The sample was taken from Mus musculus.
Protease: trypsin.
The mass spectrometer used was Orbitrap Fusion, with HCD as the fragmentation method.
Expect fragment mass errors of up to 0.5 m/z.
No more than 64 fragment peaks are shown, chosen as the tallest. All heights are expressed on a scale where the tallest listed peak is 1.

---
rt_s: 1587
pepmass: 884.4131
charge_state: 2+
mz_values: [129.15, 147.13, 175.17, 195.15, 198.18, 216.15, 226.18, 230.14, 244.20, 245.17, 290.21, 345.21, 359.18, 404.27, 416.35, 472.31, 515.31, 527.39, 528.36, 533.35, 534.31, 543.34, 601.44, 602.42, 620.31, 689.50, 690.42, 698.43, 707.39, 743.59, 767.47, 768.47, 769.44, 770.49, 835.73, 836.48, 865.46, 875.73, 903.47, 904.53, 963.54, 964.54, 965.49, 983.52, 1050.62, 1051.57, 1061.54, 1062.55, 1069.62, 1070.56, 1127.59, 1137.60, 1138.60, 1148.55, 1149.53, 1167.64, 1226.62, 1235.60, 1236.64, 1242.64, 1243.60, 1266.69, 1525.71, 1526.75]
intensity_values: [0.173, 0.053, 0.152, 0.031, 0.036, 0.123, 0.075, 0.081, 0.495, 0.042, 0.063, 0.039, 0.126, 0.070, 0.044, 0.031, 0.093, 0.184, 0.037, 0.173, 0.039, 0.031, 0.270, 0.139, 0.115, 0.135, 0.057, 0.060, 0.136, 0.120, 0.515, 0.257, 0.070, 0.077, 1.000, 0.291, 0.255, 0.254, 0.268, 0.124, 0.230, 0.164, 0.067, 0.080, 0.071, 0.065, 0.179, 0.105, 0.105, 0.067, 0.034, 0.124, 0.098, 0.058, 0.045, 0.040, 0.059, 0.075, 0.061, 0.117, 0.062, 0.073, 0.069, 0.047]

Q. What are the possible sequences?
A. TSSKESSPVPS(+79.97)PTLDR (confidence 98%)

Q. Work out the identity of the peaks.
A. 175.17 (y1), 290.21 (y2), 404.27 (b4), 515.31 (b5-H2O), 533.35 (b5), 534.31 (b5 isotope), 601.44 (y5), 620.31 (b6), 689.50 (b7-H2O), 707.39 (b7), 767.47 (y7-H3PO4), 835.73 (parent-H3PO4^2), 865.46 (y7), 875.73 (parent-H2O^2), 903.47 (b9), 904.53 (b9 isotope), 963.54 (y9-H3PO4), 964.54 (y8), 965.49 (y8 isotope), 983.52 (b10-NH3), 1050.62 (y10-H3PO4), 1061.54 (y9), 1062.55 (y9 isotope), 1069.62 (b11-H3PO4), 1070.56 (b11-H3PO4 isotope), 1137.60 (y11-H3PO4), 1138.60 (y11-H3PO4 isotope), 1148.55 (y10), 1167.64 (b11), 1235.60 (y11), 1266.69 (y12-H3PO4)

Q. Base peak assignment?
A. The ion parent-H3PO4^2 accounts for m/z 835.73: the whole peptide after loss of phosphoric acid.